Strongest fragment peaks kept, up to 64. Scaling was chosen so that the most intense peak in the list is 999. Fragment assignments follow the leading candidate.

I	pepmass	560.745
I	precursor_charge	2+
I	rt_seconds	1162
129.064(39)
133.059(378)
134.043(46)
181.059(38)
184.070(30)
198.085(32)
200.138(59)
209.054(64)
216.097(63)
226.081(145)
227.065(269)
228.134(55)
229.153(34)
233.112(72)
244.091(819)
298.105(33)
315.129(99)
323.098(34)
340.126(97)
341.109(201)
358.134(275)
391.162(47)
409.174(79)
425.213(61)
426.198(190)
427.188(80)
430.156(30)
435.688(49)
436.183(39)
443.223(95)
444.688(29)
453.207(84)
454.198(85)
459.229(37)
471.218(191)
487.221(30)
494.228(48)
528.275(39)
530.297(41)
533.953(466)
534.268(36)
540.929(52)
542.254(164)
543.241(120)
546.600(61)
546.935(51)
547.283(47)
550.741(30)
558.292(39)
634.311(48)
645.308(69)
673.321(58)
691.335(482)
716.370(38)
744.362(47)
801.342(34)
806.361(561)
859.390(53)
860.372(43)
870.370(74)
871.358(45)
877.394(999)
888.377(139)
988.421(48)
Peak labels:
y1 +D 134.043
y2 +V 233.112
y5 +RAS 547.283
y6 +S 634.311
y7 +G 691.335
y8 +D 806.361
y9 +A 877.394
b2 +DQ 244.091
b3 +A 315.129
b4 +D 430.156
b8 801.342
b9 +S 888.377
b9++ 444.688
b10++ +V 494.228
y7-H2O 673.321
y9-H2O 859.390
y9-NH3 860.372
y10-NH3 988.421
b2-H2O 226.081
b2-NH3 227.065
b3-NH3 298.105
b9-H2O 870.370
b9-NH3 871.358
b9-H2O++ 435.688
b9-NH3++ 436.183
a2 216.097
Best match: DQADGSRASVD (firm)
Formula: C42H69N15O21 | Explained intensity: 55% | Backbone bonds with an ion: 8 of 10 | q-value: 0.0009

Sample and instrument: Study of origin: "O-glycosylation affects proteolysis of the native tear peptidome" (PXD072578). Source species: Homo sapiens. Endogenous (native) tear fluid peptides were profiled to characterise circulating O-glycopeptides and how O-glycan proximity affects proteolytic cleavage. Tear fluid from two individual donors and one pooled sample was analysed label-free without enzymatic digestion. These peptides were analyzed without prior protease digestion. Data were collected with HCD fragmentation on Orbitrap Eclipse.